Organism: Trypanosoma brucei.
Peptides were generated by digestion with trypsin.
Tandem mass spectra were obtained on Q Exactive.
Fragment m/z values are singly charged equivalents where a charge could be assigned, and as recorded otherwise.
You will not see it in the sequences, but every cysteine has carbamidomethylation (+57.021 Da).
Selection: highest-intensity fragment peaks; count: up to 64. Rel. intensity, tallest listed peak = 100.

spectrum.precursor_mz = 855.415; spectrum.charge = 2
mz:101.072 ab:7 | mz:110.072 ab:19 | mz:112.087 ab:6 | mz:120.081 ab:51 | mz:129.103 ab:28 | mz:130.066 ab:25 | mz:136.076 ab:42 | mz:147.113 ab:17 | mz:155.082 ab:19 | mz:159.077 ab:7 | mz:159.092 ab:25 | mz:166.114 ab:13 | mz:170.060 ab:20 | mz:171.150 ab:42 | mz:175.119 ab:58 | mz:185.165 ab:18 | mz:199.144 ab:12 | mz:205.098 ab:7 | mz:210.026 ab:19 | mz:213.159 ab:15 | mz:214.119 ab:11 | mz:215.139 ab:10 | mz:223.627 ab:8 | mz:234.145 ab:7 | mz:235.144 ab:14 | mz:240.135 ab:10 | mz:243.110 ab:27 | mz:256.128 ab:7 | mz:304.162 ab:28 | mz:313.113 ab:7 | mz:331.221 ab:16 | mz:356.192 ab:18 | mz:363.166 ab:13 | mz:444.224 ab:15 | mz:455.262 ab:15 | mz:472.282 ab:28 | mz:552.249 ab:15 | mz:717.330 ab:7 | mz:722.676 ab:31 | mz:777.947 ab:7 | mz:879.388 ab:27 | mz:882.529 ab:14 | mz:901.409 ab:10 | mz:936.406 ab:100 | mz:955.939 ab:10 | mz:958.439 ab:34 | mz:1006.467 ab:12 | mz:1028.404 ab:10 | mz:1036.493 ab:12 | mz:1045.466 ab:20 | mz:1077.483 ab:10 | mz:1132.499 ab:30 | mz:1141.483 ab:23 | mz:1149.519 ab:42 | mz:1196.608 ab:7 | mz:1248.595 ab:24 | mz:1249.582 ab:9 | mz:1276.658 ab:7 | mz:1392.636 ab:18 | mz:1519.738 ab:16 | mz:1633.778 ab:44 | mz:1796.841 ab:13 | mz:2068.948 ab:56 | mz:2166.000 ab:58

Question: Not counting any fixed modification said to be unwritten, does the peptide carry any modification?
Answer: No, there is none to report.

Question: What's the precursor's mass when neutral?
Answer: A neutral mass of 1708.815 Da follows from (m/z − 1.00728) × 2.

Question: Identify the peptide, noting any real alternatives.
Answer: GTFGVVNVGPEAYDER, high, 90%

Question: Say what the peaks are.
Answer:
m/z 112.087: imm(R-17)
m/z 120.081: imm(F)
m/z 136.076: imm(Y)
m/z 159.077: b2
m/z 175.119: y1
m/z 304.162: y2
m/z 363.166: b4
m/z 444.224: b5-18
m/z 879.388: y7
m/z 936.406: y8
m/z 1132.499: y10-17
m/z 1149.519: y10
m/z 1248.595: y11

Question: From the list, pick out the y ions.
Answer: y1, y2, y7, y8, y10 and y11.

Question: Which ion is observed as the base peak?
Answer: You are looking at y8 at m/z 936.406, which corresponds to the last 8 residues (GPEAYDER), charge 1+.

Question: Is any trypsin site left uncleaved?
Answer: Count: 0.